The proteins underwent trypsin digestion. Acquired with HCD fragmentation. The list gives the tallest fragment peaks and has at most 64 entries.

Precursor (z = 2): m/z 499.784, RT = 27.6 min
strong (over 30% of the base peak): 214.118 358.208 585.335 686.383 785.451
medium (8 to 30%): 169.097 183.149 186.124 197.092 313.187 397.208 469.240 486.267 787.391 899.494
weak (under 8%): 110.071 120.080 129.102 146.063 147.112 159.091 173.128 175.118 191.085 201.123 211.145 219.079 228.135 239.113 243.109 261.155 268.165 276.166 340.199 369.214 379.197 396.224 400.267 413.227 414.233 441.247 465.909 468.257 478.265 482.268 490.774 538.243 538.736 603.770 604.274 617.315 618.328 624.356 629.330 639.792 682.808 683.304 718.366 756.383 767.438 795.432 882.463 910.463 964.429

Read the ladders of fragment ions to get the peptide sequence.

A neutral mass of 997.553 Da follows from the precursor at m/z 499.784 with charge 2+.

Reading from the C-terminal end, the y series starts at water plus a proton (19.018):
y1 147.112: +128.094 = K
y ion 261.155: +114.043 = a mass that would fit N, or G + G
y ion 358.208: +97.053 = P
y ion 486.267: +128.059 = Q
y ion 585.335: +99.068 = V
y ion 686.383: +101.048 = T
y ion 785.451: +99.068 = V
y ion 899.494: +114.043 = N
Subtracting the last y ion from MH+: 99.07 = V

Here is the b series, read from the N-terminus and starting from a proton (1.007):
b2 214.118: +213.111 = possibly G + R, or N + V
b3 313.187: +99.069 = V
b4 414.233: +101.046 = T
b ion 795.432: +381.199 = residues not identified by this step
Last b -> MH+ - H2O (whole peptide): 185.12 = possibly G + K

Joining the ladders at b 795.432 and y 261.155: 57.02 = G
Joining the ladders at b 795.432 and y 147.112: 57.02 = G

Peptide matched to the spectrum: VNVTVQPGGK, computed mass 997.556 Da.

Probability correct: 99%
Fragment annotation: 686.383 = y_7 | 214.118 = b_2 | 358.208 = y_4 | 785.451 = y_8 | 585.335 = y_6 | 899.494 = y_9 | 186.124 = a_2 | 197.092 = b_2-NH3 | 469.240 = y_5-NH3 | 313.187 = b_3 | 486.267 = y_5 | 397.208 = b_4-NH3 | 396.224 = b_4-H2O | 414.233 = b_4 | 129.102 = y_1-H2O | 201.123 = internal-VT | 147.112 = y_1 | 340.199 = y_4-H2O | 441.247 = y_9-H2O++ | 490.774 = parent-H2O++ | 882.463 = y_9-NH3 | 795.432 = b_8 | 767.438 = y_8-H2O | 173.128 = internal-VT-CO | 261.155 = y_3 | 228.135 = internal-VQ